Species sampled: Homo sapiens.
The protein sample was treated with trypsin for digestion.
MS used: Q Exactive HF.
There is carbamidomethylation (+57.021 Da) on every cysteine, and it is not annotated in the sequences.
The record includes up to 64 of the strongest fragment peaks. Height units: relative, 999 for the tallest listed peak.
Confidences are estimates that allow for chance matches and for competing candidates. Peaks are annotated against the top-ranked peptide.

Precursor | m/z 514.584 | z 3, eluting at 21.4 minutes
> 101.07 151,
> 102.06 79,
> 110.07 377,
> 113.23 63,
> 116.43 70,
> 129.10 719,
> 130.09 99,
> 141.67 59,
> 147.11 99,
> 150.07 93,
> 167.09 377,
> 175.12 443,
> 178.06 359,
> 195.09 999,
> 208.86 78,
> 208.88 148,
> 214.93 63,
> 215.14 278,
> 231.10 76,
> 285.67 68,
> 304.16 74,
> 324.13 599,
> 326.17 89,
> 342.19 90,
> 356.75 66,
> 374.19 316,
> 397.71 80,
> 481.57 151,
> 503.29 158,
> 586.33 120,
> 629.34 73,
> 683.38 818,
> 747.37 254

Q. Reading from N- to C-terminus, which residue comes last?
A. The residue is arginine (R).

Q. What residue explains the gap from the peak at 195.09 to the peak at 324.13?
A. That is a gap of 129.04, so it matches glutamate (E) (residue mass 129.04).

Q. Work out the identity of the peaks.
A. 175.12: y(1), 304.16: y(2), 503.29: y(4), 747.37: y(6), 374.19: y(6)^2+, 195.09: b(2), 324.13: b(3), 586.33: y(5)-CH4SO, 683.38: y(6)-CH4SO, 167.09: a(2), 215.14: int. IT, 231.10: int. TE, 101.07: imm Q, 102.06: imm E, 110.07: imm H

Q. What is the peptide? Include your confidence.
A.
- GHEITEQPM[Oxidation]KAER (firm, 99%)

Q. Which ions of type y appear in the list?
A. y1, y2, y4 and y6.

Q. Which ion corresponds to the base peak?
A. Peak at m/z 195.09, assigned b(2): the first 2 residues (GH), charge 1+.

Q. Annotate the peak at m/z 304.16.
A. At m/z 304.16: y(2), corresponding to the last 2 residues (ER), charge 1+.

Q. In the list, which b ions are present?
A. b2 and b3.